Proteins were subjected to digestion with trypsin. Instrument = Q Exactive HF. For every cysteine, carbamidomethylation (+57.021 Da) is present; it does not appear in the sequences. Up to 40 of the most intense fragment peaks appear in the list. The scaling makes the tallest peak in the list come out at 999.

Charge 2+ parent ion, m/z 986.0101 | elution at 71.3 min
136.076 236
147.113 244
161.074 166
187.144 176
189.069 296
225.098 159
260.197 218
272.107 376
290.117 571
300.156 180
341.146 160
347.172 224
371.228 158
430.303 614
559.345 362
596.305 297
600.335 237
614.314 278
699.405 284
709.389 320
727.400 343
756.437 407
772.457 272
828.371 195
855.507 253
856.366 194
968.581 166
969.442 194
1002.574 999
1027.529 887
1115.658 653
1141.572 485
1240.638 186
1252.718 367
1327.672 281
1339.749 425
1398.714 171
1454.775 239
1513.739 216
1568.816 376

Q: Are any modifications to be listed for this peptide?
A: Nope.

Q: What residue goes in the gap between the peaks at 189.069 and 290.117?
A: Difference 101.048, in line with threonine (T) (residue mass 101.048).

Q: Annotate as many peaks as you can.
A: y1 (147.11), y2 (260.20), y5 (600.34), y6 (756.44), y7 (855.51), y8 (1002.57), y9 (1115.66), y10 (1252.72), y11 (1339.75), y12 (1454.78), y13 (1568.82), b2 (189.07), b3 (290.12), b8 (856.37), b9 (969.44), y3-NH3 (371.23), b3-H2O (272.11), a2 (161.07), a8 (828.37), int. SH (225.10), int. PDQ (341.15)

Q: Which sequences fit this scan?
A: GMTLNDSHIFVRPDQIK, confident, 99%

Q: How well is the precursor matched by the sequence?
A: The error is +0.6 ppm, given a calculated m/z of 986.0095.

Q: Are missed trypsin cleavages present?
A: It has none.

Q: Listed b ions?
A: b2, b3, b8 and b9.

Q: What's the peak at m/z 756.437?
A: The ion y6 accounts for m/z 756.437: the last 6 residues (RPDQIK), charge 1+.